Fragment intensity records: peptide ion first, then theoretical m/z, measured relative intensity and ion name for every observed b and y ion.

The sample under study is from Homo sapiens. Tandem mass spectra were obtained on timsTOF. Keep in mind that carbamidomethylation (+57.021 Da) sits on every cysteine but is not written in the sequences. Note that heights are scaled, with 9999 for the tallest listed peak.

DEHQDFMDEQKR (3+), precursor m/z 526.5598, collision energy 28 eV
[
[303.214, 2619] "y2+"
[338.175, 3530] "y5++"
[382.136, 3713] "b3+"
[403.695, 2710] "y6++"
[431.272, 2118] "y3+"
[477.229, 3051] "y7++"
[510.194, 2096] "b4+"
[534.743, 2939] "y8++"
[560.315, 2186] "y4+"
[598.772, 3713] "y9++"
[625.221, 5468] "b5+"
[667.301, 2983] "y10++"
[675.342, 9999] "y5+"
[731.823, 2369] "y11++"
[772.290, 5009] "b6+"
[806.383, 1344] "y6+"
[903.330, 797] "b7+"
[953.451, 980] "y7+"
[1018.357, 2186] "b8+"
[1068.478, 1276] "y8+"
[1147.400, 797] "b9+"
[1196.536, 752] "y9+"
]

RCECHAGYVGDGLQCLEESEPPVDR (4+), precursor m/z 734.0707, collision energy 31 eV
[
[292.164, 9999] "y5++"
[389.214, 3376] "y3+"
[486.267, 5971] "y4+"
[567.234, 7206] "b9++"
[583.320, 9677] "y5+"
[681.769, 6430] "b12++"
[712.362, 2273] "y6+"
[729.830, 3247] "y12++"
[738.311, 7011] "b13++"
[743.271, 4804] "b5+"
[799.394, 5712] "y7+"
[802.341, 6884] "b14++"
[814.308, 5585] "b6+"
[882.356, 6620] "b15++"
[928.437, 3247] "y8+"
[938.898, 8568] "b16++"
[1003.419, 3247] "b17++"
[1034.393, 2727] "b8+"
[1057.480, 5131] "y9+"
]

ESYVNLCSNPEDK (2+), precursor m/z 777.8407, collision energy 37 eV
[
[380.145, 9389] "b3+"
[479.214, 8412] "b4+"
[488.235, 8656] "y4+"
[593.257, 3293] "b5+"
[602.278, 3415] "y5+"
[689.310, 5122] "y6+"
[706.341, 7499] "b6+"
[849.341, 6220] "y7+"
[866.371, 3537] "b7+"
[962.425, 9999] "y8+"
[1067.446, 3598] "b9+"
[1076.468, 5790] "y9+"
[1164.499, 3110] "b10+"
[1175.536, 3779] "y10+"
]

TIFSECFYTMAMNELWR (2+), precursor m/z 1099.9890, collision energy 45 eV
[
[474.282, 6606] "y3+"
[578.282, 5297] "b5+"
[717.368, 4345] "y5+"
[738.313, 2739] "b6+"
[848.408, 5180] "y6+"
[885.381, 9999] "b7+"
[919.445, 3452] "y7+"
[1048.444, 2976] "b8+"
[1050.486, 2678] "y8+"
[1149.492, 3571] "b9+"
[1151.534, 6367] "y9+"
[1280.533, 3808] "b10+"
[1351.570, 3691] "b11+"
[1621.696, 1726] "y12+"
]

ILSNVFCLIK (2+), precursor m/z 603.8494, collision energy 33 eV
[
[314.207, 3012] "b3+"
[533.312, 4177] "y4+"
[674.387, 2971] "b6+"
[680.380, 4135] "y5+"
[779.448, 4699] "y6+"
[834.418, 2248] "b7+"
[893.491, 2932] "y7+"
[947.502, 2732] "b8+"
[980.523, 9999] "y8+"
[1093.607, 1727] "y9+"
]

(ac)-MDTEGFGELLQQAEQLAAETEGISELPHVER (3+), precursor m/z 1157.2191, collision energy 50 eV
[
[390.133, 4111] "b3+"
[483.754, 1778] "y8++"
[519.176, 6010] "b4+"
[576.197, 5029] "b5+"
[633.328, 4602] "y11++"
[637.342, 8280] "y5+"
[723.265, 5400] "b6+"
[750.426, 3313] "y6+"
[780.287, 9999] "b7+"
[783.892, 5580] "y14++"
[909.329, 6010] "b8+"
[939.981, 5092] "y17++"
[1040.021, 4602] "y19++"
[1104.051, 4477] "y20++"
[1135.498, 2331] "b10+"
[1136.606, 6074] "y10+"
[1168.080, 5644] "y21++"
[1281.164, 6689] "y23++"
[1374.196, 4968] "y25++"
[1447.730, 3803] "y26++"
[1476.241, 3313] "y27++"
]

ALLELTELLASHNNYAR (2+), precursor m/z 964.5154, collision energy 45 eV
[
[298.213, 1543] "b3+"
[427.255, 7182] "b4+"
[523.262, 7446] "y4+"
[540.339, 7924] "b5+"
[637.305, 3191] "y5+"
[641.387, 9999] "b6+"
[770.429, 1701] "b7+"
[774.364, 2978] "y6+"
[861.396, 5317] "y7+"
[883.513, 8085] "b8+"
[932.433, 4096] "y8+"
[996.598, 7338] "b9+"
[1045.517, 6435] "y9+"
[1067.635, 2340] "b10+"
[1158.601, 3403] "y10+"
[1287.644, 5317] "y11+"
[1291.726, 2446] "b12+"
[1388.692, 3086] "y12+"
[1501.776, 5000] "y13+"
[1630.818, 5424] "y14+"
]

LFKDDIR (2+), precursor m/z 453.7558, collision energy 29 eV
[
[288.203, 7016] "y2+"
[403.230, 2320] "y3+"
[504.282, 1307] "b4+"
[518.257, 3794] "y4+"
[619.309, 3166] "b5+"
[646.352, 9999] "y5+"
[732.393, 1068] "b6+"
[793.420, 2890] "y6+"
]

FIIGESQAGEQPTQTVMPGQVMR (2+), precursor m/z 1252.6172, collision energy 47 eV
[
[306.159, 9999] "y2+"
[405.228, 6181] "y3+"
[687.361, 5649] "y6+"
[775.398, 4274] "b7+"
[818.401, 4121] "y7+"
[917.470, 5190] "y8+"
[1018.517, 3816] "y9+"
[1032.500, 4350] "b10+"
[1146.576, 6562] "y10+"
[1160.558, 5039] "b11+"
[1257.611, 2671] "b12+"
[1344.676, 2519] "y12+"
[1686.833, 2137] "b16+"
]

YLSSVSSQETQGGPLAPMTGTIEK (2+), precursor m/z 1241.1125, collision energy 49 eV
[
[389.239, 7201] "y3+"
[547.309, 4946] "y5+"
[550.287, 9999] "b5+"
[648.356, 9355] "y6+"
[724.351, 4946] "b7+"
[876.450, 9247] "y8+"
[947.487, 5161] "y9+"
[981.452, 6020] "b9+"
[1060.571, 7636] "y10+"
[1157.624, 4409] "y11+"
[1210.559, 5912] "b11+"
[1267.580, 5805] "b12+"
[1271.666, 8925] "y13+"
[1324.602, 6987] "b13+"
[1500.773, 3979] "y15+"
[1605.776, 4838] "b16+"
]

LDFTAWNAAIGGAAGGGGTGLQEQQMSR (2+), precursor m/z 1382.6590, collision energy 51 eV
[
[906.410, 4099] "y7+"
[990.468, 9799] "b9+"
[1103.552, 3701] "b10+"
[1234.584, 9999] "y11+"
[1291.606, 6201] "y12+"
[1661.766, 3200] "y18+"
]